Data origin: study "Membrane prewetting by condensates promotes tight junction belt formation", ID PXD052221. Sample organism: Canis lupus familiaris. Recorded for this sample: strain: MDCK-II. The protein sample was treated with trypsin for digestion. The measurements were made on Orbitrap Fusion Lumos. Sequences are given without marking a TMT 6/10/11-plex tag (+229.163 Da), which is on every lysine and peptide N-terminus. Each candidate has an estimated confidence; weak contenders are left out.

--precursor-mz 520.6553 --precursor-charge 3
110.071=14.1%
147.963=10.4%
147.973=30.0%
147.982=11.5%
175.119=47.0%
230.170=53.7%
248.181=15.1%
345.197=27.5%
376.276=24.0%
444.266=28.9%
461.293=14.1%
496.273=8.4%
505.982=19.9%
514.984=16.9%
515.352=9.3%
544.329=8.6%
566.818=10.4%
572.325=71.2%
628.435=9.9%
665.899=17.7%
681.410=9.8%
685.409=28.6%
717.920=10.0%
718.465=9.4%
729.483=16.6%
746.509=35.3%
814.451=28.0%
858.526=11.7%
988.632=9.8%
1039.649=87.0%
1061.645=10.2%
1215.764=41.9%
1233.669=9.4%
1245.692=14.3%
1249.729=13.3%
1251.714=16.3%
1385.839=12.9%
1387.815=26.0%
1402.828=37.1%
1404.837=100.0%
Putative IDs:
* DVQIETLKR (0.99)
Modified residues: only the fixed ones | Formula: C63[13C]8H124N16[15N]2O20 | Calculated monoisotopic mass: 1558.9448 Da | Matched intensity: 47% | Cleavages seen: 6 of 8 | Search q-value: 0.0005 | Measured neutral mass: 1558.944 Da
Fragment annotation: 175.119 is y1 +R | 746.509 is y4 +TLK | 988.632 is y6 +IE | 1215.764 is y8 +VQ | 345.197 is b1 +D | 444.266 is b2 +V | 572.325 is b3 +Q | 685.409 is b4 +I | 814.451 is b5 +E | 1385.839 is b8 +TLK | 515.352 is y2-17 | 628.435 is y3-17 | 729.483 is y4-17 | 858.526 is y5-17 | 544.329 is a3 | 514.984 is p-17(3+) | 230.170 is whole tag